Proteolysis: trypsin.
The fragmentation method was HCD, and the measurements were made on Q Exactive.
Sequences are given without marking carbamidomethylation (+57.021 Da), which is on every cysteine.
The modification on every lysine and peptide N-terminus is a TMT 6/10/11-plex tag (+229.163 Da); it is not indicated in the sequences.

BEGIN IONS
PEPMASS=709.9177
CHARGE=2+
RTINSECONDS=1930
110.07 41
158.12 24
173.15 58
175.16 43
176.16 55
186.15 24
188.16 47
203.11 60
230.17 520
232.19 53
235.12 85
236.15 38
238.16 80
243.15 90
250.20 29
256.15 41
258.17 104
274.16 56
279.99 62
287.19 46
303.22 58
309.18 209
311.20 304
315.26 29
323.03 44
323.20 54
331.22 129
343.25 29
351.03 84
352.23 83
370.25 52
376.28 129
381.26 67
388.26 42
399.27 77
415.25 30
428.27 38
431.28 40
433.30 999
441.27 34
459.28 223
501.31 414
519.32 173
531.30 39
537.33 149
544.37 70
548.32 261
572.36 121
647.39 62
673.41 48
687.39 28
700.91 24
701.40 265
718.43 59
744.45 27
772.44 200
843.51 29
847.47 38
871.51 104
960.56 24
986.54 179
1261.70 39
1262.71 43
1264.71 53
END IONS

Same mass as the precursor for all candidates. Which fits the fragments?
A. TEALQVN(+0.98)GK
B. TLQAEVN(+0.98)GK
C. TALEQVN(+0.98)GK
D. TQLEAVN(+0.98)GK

Answer: D (TQLEAVN(+0.98)GK). Counting the matched b and y ions gives 9 for A, 10 for B, 8 for C and 14 for D.

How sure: 99%
What each peak is: {"230.17": "cleaved tag", "303.22": "a1", "331.22": "b1", "376.28": "y1", "431.28": "a2", "433.30": "y2", "441.27": "b2-H2O", "459.28": "b2", "531.30": "y3-NH3", "544.37": "a3", "548.32": "y3", "572.36": "b3", "647.39": "y4", "673.41": "a4", "700.91": "p-H2O 2+", "701.40": "b4", "718.43": "y5", "744.45": "a5", "772.44": "b5", "843.51": "a6", "847.47": "y6", "871.51": "b6", "960.56": "y7", "986.54": "b7"}